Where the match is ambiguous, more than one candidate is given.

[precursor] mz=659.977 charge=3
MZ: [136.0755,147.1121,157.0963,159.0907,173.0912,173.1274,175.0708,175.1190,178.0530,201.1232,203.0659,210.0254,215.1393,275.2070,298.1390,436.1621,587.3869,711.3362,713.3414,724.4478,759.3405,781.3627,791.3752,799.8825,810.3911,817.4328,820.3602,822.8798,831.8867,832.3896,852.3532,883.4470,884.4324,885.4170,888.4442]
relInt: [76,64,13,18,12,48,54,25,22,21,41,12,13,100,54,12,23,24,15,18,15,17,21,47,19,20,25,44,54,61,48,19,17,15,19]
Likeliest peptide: DSITTWEILAVSM(ox)SDKK with a calcium ion in place of two protons (+37.947 Da); the site is not settled [0.40]
Identified fragments: 147.1121 = y1+, 159.0907 = imm W, 173.1274 = internal SI-CO, 175.0708 = a2+, 201.1232 = internal SI, 203.0659 = b2+, 215.1393 = internal IT, 275.2070 = y2+, 298.1390 = b3-H2O+, 711.3362 = y6+, 781.3627 = y13++, 799.8825 = y14-CH4SO++, 822.8798 = y14-H2O++, 831.8867 = y14++, 832.3896 = y14++ isotope

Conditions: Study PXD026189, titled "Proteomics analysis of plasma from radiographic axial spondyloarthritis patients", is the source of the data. Sample organism: Homo sapiens. Conditions of this sample: material: depleted plasma; treatment: adalimumab; clinical group: axial spondyloarthritis, non-responder. Enzyme: trypsin. MS used: Q Exactive HF.